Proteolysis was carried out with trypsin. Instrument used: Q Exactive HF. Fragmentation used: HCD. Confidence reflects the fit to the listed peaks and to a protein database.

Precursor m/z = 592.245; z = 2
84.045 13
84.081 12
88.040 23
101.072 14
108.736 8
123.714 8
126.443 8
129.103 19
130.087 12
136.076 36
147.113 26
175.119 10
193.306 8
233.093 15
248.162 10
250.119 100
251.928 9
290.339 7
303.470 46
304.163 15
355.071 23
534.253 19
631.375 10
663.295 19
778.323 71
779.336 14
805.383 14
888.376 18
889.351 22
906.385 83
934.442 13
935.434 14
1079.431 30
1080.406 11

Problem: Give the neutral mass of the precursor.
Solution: The value is 1182.475 Da, the product of (m/z − 1.00728) and 2.

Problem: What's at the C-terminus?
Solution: Arginine [R].

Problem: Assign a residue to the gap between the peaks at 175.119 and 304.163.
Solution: The two peaks differ by 129.044; this matches glutamate (E), residue mass 129.043.

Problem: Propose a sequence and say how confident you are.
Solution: NYQDETEER - 0.99

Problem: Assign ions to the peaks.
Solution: imm E-H2O = 84.045, imm D = 88.040, imm Q = 101.072, imm Y = 136.076, y1 = 175.119, a2 = 250.119, y2 = 304.163, y4 = 534.253, y5 = 663.295, y6 = 778.323, y7-H2O = 888.376, y7-NH3 = 889.351, y7 = 906.385

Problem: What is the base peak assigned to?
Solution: It is a2 at m/z 250.119: the first 2 residues (NY), charge 1+, minus CO.

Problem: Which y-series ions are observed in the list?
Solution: y1, y2, y4, y5, y6 and y7.